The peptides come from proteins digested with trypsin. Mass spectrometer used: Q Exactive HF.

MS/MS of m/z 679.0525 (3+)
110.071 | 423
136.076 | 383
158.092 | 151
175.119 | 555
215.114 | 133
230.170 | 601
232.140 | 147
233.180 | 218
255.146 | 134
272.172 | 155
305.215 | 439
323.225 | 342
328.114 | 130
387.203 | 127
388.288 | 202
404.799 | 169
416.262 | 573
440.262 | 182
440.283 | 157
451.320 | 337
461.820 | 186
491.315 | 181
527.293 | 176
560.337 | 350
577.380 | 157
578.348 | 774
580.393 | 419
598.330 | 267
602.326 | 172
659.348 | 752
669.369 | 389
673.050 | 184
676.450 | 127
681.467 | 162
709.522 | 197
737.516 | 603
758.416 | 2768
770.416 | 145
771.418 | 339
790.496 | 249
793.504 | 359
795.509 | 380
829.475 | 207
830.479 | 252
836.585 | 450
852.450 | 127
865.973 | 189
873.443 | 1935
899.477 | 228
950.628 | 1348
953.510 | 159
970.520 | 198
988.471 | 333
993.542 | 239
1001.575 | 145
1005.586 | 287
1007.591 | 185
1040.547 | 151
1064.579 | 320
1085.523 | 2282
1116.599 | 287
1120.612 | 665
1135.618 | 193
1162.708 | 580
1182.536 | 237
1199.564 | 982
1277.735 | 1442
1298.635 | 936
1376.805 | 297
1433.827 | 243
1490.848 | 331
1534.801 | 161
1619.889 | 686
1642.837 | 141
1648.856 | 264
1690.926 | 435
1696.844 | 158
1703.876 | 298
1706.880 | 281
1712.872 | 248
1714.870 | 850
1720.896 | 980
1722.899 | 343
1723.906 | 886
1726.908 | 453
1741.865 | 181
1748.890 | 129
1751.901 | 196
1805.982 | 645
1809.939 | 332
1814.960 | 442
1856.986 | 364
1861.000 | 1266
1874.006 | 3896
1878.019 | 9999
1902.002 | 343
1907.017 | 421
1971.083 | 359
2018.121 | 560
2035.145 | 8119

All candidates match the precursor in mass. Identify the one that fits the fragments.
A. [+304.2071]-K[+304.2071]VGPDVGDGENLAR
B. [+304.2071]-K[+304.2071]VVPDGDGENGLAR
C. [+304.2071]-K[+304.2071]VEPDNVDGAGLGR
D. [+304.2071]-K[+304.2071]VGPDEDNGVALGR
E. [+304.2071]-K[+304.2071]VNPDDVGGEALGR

Which one? E, [+304.2071]-K[+304.2071]VNPDDVGGEALGR. Looking at matched b and y ions, we get 10 for A, 10 for B, 8 for C, 10 for D and 21 for E.

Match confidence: very strong
Matched peaks: 175.119 (y1); 232.140 (y2); 416.262 (y4); 602.326 (y6); 659.348 (y7); 758.416 (y8); 873.443 (y9); 988.471 (y10); 1085.523 (y11); 1199.564 (y12); 1298.635 (y13); 737.516 (b1); 836.585 (b2); 950.628 (b3); 1162.708 (b5); 1277.735 (b6); 1376.805 (b7); 1433.827 (b8); 1490.848 (b9); 1619.889 (b10); 1690.926 (b11); 158.092 (y1-NH3); 215.114 (y2-NH3); 527.293 (y5-H2O); 1182.536 (y12-NH3); 709.522 (a1); 673.050 (p-H2O+++); 2035.145 (p); 328.114 (internal-PDD); 305.215 (whole tag)